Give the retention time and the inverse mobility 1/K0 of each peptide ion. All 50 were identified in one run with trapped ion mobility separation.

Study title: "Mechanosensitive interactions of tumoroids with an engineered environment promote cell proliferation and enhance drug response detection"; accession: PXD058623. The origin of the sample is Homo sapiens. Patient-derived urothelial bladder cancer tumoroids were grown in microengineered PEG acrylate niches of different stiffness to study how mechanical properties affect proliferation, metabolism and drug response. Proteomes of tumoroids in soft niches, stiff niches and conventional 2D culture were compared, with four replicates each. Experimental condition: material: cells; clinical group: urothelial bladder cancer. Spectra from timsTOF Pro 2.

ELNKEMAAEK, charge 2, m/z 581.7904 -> 1/K0 0.855, RT 7.4 min
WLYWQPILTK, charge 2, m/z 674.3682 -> 1/K0 0.933, RT 39.7 min
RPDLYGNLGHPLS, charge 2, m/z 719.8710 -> 1/K0 0.968, RT 23.1 min
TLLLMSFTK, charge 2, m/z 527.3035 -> 1/K0 0.838, RT 36.7 min
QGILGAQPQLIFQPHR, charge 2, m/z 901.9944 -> 1/K0 1.097, RT 33.0 min
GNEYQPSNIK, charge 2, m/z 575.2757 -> 1/K0 0.855, RT 10.7 min
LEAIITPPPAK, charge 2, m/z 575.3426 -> 1/K0 0.883, RT 24.1 min
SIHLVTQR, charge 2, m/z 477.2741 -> 1/K0 0.796, RT 11.8 min
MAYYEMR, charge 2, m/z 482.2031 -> 1/K0 0.812, RT 18.2 min
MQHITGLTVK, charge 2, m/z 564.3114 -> 1/K0 0.871, RT 15.8 min
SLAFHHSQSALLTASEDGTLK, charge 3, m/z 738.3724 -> 1/K0 0.983, RT 23.1 min
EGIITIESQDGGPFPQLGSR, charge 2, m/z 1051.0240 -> 1/K0 1.184, RT 35.7 min
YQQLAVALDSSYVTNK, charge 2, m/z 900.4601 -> 1/K0 1.094, RT 30.7 min
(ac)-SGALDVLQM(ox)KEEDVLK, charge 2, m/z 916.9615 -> 1/K0 1.178, RT 36.1 min
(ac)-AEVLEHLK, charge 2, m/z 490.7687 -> 1/K0 0.803, RT 27.9 min
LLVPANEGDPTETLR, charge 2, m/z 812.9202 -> 1/K0 1.015, RT 27.5 min
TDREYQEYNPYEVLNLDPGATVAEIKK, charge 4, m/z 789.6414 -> 1/K0 0.966, RT 34.6 min
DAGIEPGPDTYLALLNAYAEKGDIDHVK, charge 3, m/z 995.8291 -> 1/K0 1.133, RT 40.8 min
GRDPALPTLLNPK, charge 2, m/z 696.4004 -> 1/K0 0.966, RT 26.5 min
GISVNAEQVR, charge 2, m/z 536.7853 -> 1/K0 0.849, RT 14.8 min
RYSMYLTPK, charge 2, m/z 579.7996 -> 1/K0 0.900, RT 16.8 min
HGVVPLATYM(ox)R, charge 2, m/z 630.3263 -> 1/K0 0.902, RT 17.7 min
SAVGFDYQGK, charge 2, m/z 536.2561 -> 1/K0 0.821, RT 17.3 min
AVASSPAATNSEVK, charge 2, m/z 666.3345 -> 1/K0 0.908, RT 8.7 min
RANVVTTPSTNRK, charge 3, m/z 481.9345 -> 1/K0 0.761, RT 5.8 min
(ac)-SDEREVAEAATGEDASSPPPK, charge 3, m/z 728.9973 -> 1/K0 0.937, RT 18.5 min
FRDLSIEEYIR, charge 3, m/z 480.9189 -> 1/K0 0.760, RT 31.4 min
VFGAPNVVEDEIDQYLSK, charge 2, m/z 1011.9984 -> 1/K0 1.165, RT 42.1 min
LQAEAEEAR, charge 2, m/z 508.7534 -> 1/K0 0.798, RT 7.4 min
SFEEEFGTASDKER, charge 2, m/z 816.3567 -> 1/K0 1.036, RT 17.7 min
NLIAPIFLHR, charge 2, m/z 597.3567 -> 1/K0 0.929, RT 33.3 min
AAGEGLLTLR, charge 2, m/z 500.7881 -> 1/K0 0.822, RT 27.4 min
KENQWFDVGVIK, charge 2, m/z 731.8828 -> 1/K0 0.963, RT 30.9 min
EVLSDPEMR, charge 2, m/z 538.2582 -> 1/K0 0.839, RT 16.3 min
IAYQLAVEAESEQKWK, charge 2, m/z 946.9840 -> 1/K0 1.190, RT 27.9 min
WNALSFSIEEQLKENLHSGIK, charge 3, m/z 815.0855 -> 1/K0 1.014, RT 36.3 min
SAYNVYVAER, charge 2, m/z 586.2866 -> 1/K0 0.855, RT 18.2 min
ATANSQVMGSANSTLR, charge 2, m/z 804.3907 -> 1/K0 0.986, RT 14.8 min
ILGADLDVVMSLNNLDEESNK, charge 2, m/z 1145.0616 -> 1/K0 1.206, RT 41.4 min
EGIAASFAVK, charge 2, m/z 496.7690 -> 1/K0 0.810, RT 24.2 min
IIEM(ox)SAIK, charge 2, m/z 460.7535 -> 1/K0 0.801, RT 21.2 min
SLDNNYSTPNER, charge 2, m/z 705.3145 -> 1/K0 0.920, RT 11.3 min
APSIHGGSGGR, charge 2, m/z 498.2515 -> 1/K0 0.763, RT 4.9 min
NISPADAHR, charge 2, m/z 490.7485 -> 1/K0 0.779, RT 6.5 min
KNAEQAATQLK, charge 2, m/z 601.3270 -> 1/K0 0.881, RT 7.2 min
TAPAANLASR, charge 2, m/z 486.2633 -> 1/K0 0.783, RT 10.1 min
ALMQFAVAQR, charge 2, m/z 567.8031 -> 1/K0 0.850, RT 28.1 min
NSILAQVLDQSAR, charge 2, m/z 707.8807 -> 1/K0 0.997, RT 36.0 min
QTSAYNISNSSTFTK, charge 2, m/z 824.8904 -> 1/K0 1.014, RT 18.9 min
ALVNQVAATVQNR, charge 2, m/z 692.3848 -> 1/K0 0.943, RT 24.6 min